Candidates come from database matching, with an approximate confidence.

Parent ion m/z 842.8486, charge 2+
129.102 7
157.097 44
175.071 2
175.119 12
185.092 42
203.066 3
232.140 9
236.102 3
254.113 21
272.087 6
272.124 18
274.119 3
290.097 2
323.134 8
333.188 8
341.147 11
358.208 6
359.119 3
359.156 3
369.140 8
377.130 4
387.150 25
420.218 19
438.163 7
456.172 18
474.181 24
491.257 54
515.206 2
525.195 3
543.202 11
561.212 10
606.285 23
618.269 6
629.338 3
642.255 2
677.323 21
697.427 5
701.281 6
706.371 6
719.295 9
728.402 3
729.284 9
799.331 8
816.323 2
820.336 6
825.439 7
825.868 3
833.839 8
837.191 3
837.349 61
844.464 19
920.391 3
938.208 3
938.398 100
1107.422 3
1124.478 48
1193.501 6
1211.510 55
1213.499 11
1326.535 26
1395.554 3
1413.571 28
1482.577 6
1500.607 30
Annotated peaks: 938.398 (y_9); 837.349 (y_8); 1211.510 (y_11); 491.257 (y_5); 1124.478 (y_10); 157.097 (a_2); 185.092 (b_2); 1500.607 (y_14); 1413.571 (y_13); 1326.535 (y_12); 387.150 (internal-PSSD); 474.181 (b_5); 606.285 (y_6); 254.113 (b_3-H2O); 677.323 (y_7); 420.218 (y_4); 272.124 (b_3); 456.172 (b_5-H2O); 175.119 (y_1); 543.202 (b_6-H2O); 341.147 (b_4-H2O); 561.212 (b_6); 232.140 (y_2); 729.284 (b_7-H2O); 799.331 (y_15++); 833.839 (parent-H2O++); 333.188 (y_3); 272.087 (internal-SSD-H2O); 1193.501 (y_11-H2O); 377.130 (internal-SSDS); 203.066 (internal-SD); 920.391 (y_9-H2O); 359.156 (b_4); 274.119 (internal-SW); 1395.554 (y_13-H2O); 175.071 (internal-SS); 290.097 (internal-SSD)
Possible peptides:
1. SPSSDSWTC(+57.02)ADASTGR [0.99]
Mods: carbamidomethylation on C9
Chemical formula: C66H101N21O29S
Monoisotopic mass: 1683.6795 Da
Precursor error: +1.9 ppm
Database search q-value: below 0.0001
Source protein: ADP-ribosylation factor GTPase-activating protein 1 (Arfgap1, Q9EPJ9)
Location: 342-357
Protein's organism: Mus musculus
Measured neutral mass: 1683.683 Da
Residues the ladder does not order: none

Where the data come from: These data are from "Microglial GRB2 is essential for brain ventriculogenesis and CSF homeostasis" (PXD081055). The analysed material came from Mus musculus. Sample details: material: whole brain; genotype: wild type (Grb2 fl/fl control). Enzyme: trypsin. Acquisition details: instrument Q Exactive Plus, fragmentation HCD.